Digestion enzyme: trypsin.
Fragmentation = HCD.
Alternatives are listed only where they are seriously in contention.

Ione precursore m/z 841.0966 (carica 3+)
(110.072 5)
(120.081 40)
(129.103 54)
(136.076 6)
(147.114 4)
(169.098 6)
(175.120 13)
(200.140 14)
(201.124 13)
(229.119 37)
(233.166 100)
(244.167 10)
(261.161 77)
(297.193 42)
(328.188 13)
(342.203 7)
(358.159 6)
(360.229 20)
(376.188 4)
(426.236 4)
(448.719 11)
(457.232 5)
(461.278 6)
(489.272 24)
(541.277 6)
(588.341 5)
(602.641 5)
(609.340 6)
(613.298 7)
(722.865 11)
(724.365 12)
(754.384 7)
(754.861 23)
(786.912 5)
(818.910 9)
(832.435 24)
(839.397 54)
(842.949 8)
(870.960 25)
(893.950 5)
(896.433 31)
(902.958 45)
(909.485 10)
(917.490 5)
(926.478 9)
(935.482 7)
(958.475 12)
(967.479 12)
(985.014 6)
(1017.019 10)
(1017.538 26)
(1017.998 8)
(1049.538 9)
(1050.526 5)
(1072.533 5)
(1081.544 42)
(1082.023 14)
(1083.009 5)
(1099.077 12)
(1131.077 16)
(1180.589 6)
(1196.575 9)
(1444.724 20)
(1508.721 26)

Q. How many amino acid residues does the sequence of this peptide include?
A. The peptide has 23 residues.

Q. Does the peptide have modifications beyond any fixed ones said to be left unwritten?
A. Yes, record deamidation on N13 and oxidation on M18.

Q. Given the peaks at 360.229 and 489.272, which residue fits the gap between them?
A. The gap amounts to 129.043; the matching residue is glutamate (E) at residue mass 129.043.

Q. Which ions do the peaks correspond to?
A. 175.120 y1; 896.433 y8; 448.719 y8(2+); 1081.544 y10; 541.277 y10(2+); 1196.575 y11; 1508.721 y14; 754.861 y14(2+); 818.910 y15(2+); 902.958 y17(2+); 967.479 y18(2+); 1017.019 y19(2+); 1131.077 y21(2+); 754.384 y21(3+); 261.161 b2; 360.229 b3; 489.272 b4; 588.341 b5; 832.435 y8-CH4SO; 1444.724 y14-CH4SO; 722.865 y14-CH4SO(2+); 786.912 y15-CH4SO(2+); 870.960 y17-CH4SO(2+); 893.950 y17-H2O(2+); 935.482 y18-CH4SO(2+); 958.475 y18-H2O(2+); 985.014 y19-CH4SO(2+); 1072.533 y20-H2O(2+); 1099.077 y21-CH4SO(2+); 233.166 a2; 461.278 a4; 169.098 internal-PA; 200.140 internal-AK; 201.124 internal-VE-CO; 229.119 internal-VE; 297.193 internal-PAK; 328.188 internal-VEV; 342.203 internal-IVE; 426.236 internal-EPAK; 457.232 internal-VEVE; 609.340 internal-PAKPSQ; 613.298 internal-PSQN[Deamidated]GK; 120.081 Imm-F; 136.076 Imm-Y

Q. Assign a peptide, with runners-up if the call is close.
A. FIVEVEPAKPSQN[Deamidated]GKPSM[Oxidation]GAVYR
Chance of being right: 0.95
Other candidates: none